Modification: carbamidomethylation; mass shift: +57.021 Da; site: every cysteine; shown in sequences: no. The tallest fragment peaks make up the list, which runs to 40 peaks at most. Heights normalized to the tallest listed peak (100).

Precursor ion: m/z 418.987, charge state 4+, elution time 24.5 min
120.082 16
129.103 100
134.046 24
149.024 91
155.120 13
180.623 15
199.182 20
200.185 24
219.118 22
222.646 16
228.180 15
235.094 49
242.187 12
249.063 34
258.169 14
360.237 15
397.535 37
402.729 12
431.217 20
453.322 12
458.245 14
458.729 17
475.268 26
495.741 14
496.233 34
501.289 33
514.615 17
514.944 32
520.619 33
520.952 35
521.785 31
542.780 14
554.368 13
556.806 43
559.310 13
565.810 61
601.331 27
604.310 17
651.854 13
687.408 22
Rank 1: LKETAENSLKKPVTD
Probability: 0.99
Runners-up: none
Molecular formula: C72H125N19O26
Monoisotopic mass: 1671.9043 Da
Share of listed intensity explained: 37%
Species: Homo sapiens
Precursor neutral mass: 1671.919 Da
Peaks accounted for: 565.810 = y10^2+; 235.094 = y2; 556.806 = y10-H2O^2+; 520.952 = y14^3+ isotope; 501.289 = y9^2+; 520.619 = y14^3+; 601.331 = y11^2+; 134.046 = y1; 687.408 = y6; 431.217 = y4; 559.310 = y5; 651.854 = y12^2+; 242.187 = b2; 453.322 = int KKPV

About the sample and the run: The specimen is from Homo sapiens. Precursor fragmentation: HCD.